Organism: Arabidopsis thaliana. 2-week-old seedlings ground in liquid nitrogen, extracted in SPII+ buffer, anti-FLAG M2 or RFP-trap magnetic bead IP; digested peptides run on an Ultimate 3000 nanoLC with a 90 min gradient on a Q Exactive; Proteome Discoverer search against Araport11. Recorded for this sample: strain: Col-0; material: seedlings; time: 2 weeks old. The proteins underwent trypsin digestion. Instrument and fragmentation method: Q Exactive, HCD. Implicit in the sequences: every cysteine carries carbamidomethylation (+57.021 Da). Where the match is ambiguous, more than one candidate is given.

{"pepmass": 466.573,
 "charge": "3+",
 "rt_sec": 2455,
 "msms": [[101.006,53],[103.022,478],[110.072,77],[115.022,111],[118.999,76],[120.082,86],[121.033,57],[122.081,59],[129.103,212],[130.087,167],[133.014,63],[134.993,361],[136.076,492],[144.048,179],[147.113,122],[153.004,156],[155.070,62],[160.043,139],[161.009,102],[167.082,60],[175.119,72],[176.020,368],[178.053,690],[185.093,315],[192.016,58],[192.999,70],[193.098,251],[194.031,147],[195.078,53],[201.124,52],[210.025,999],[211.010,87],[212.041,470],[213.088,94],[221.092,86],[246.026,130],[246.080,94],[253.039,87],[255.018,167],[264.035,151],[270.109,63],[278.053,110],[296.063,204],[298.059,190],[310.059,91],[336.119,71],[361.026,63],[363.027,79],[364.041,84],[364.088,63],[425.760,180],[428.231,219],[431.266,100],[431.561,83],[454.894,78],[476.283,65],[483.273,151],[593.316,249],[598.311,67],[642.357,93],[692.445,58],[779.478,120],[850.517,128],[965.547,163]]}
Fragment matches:
147.11  y1
692.45  y5
779.48  y6
850.52  y7
425.76  y7++
965.55  y8
483.27  y8++
593.32  y10++
428.23  y11+++
213.09  b2
270.11  b3
129.10  y1-H2O
130.09  y1-NH3
195.08  b2-H2O
185.09  a2
336.12  int(GYD)
136.08  immonium Y
Sequence: DPGYDASLRLYK
Match confidence: very high, 99%
Alternative assignments: none in contention
Mods: none | Matched intensity: 28% | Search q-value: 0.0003 | Measured neutral mass: 1396.697 Da | Stretches of unproven order: L8-Y11